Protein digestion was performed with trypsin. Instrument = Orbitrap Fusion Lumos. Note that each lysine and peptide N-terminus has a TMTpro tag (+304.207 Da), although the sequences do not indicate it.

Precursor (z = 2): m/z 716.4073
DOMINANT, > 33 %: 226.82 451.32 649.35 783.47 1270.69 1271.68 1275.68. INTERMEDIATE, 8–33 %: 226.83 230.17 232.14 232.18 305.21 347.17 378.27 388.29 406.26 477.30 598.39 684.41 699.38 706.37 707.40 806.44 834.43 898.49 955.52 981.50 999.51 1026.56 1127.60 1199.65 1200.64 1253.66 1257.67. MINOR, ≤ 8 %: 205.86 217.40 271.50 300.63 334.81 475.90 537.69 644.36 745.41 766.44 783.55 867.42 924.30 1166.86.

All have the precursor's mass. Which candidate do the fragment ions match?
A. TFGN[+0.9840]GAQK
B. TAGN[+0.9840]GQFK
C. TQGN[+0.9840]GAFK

TAGN[+0.9840]GQFK, candidate B.

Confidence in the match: 99%
Ions assigned: 451.32 [y1 +K], 598.39 [y2 +F], 783.47 [y4 +GQ], 898.49 [y5 +N[+0.9840]], 955.52 [y6 +G], 1026.56 [y7 +A], 406.26 [b1 +T], 477.30 [b2 +A], 649.35 [b4 +GN[+0.9840]], 706.37 [b5 +G], 834.43 [b6 +Q], 981.50 [b7 +F], 766.44 [y4-NH3], 378.27 [a1], 806.44 [a6], 707.40 [precursor-H2O^2], 305.21 [whole tag]